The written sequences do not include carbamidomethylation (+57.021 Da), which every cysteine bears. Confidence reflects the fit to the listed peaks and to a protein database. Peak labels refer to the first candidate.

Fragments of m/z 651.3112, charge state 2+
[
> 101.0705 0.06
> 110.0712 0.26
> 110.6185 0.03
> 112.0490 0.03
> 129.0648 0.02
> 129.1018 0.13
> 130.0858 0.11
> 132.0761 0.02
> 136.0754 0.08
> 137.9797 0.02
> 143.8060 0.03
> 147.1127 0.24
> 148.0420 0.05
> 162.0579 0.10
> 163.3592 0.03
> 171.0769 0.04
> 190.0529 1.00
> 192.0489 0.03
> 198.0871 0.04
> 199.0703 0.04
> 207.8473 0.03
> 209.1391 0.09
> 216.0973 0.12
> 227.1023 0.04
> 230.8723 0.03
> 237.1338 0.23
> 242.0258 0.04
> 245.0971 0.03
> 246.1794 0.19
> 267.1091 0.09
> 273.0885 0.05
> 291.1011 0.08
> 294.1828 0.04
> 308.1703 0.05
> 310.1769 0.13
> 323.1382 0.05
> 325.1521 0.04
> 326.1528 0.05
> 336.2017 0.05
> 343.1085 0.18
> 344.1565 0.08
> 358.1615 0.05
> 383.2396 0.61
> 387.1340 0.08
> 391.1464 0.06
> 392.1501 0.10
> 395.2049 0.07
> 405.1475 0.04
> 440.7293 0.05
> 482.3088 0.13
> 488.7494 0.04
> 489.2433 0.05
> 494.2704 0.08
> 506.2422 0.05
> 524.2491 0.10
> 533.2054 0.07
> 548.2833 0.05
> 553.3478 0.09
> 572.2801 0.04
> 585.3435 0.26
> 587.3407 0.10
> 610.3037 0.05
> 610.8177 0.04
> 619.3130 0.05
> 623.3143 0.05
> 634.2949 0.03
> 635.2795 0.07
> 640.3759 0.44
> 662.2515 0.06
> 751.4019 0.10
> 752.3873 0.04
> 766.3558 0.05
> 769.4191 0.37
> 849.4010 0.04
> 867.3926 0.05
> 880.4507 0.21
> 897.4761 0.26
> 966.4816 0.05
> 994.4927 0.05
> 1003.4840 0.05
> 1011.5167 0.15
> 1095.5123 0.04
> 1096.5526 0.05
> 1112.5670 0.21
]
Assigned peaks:
147.11  y1 +K
246.18  y2 +V
383.24  y3 +H
482.31  y4 +V
553.35  y5 +A
640.38  y6 +S
769.42  y7 +E
897.48  y8 +Q
1011.52  y9 +N
1112.57  y10 +T
190.05  b1 +[+42.0106]-M[+15.9949]
291.10  b2 +T
405.15  b3 +N
533.21  b4 +Q
662.25  b5 +E
129.10  y1-H2O
130.09  y1-NH3
751.40  y7-H2O
752.39  y7-NH3
880.45  y8-NH3
440.73  y8-NH3²⁺
994.49  y9-NH3
227.10  b2-CH4SO
273.09  b2-H2O
387.13  b3-H2O
162.06  a1
619.31  parent-CH4SO²⁺
198.09  int. TN-H2O
209.14  int. VH-CO
216.10  int. TN
237.13  int. VH
308.17  int. AVH
336.20  int. VHV
344.16  int. TNQ
395.20  int. SAVH
101.07  immonium Q
110.07  immonium H
Matches:
  [+42.0106]-M[+15.9949]TNQESAVHVK 99%
Mods: acetylation on the N-terminus and oxidation on M1 | Chemical formula: C53H88N16O20S | Monoisotopic mass: 1300.6082 Da | Explained intensity: 69% | Bonds covered: 10 of 10 | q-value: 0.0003

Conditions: Sample details: material: cells. Peptides were generated by digestion with trypsin. The spectra were recorded on Orbitrap Fusion Lumos.